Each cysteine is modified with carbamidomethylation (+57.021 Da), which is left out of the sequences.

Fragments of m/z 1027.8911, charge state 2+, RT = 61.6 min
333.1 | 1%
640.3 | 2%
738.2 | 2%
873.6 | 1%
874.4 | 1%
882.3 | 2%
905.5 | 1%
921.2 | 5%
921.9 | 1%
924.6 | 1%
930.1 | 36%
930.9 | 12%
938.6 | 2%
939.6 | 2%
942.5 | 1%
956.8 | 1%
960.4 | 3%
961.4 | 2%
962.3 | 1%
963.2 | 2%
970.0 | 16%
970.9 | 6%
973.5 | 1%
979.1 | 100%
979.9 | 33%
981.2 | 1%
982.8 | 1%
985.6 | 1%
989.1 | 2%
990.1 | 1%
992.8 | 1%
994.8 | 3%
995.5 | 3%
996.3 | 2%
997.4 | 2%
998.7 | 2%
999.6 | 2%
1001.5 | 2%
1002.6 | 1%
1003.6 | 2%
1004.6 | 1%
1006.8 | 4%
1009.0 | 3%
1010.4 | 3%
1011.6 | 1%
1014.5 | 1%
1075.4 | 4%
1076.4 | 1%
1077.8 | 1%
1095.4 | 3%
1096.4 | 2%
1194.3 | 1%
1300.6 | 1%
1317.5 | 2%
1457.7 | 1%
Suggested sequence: LPMGSQCSVDLES(ph)AS(ph)GEK [very likely]
Monoisotopic mass: 2053.7775 Da
Matched intensity: 43%
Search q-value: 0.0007
Protein: Tenascin (Tnc, Q80YX1)
Position in protein: 58-75
Residues the ladder does not order: L1-V9, L11-E12, S13-S15, G16-K18
Peaks accounted for: 979.1 [parent-H3PO4²⁺]; 1075.4 [b10]; 960.4 [b9]; 1095.4 [y9]; 961.4 [b9 M+1]; 997.4 [y9-H3PO4]; 640.3 [y6-H3PO4]; 1317.5 [b12]; 738.2 [y6]; 1096.4 [y10-H3PO4]; 882.3 [y8-H3PO4]; 1076.4 [b10 M+1]; 333.1 [y3]

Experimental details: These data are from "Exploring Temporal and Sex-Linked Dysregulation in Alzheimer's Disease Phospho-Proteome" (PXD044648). Sample from Mus musculus. Conditions of this sample: material: hippocampus; time: 9 months of age; extract: TiO2-enriched phosphopeptides. Digested with trypsin. Note that the data were acquired on LTQ Orbitrap Elite with CID fragmentation. Fragment m/z values are accurate only to about 0.5.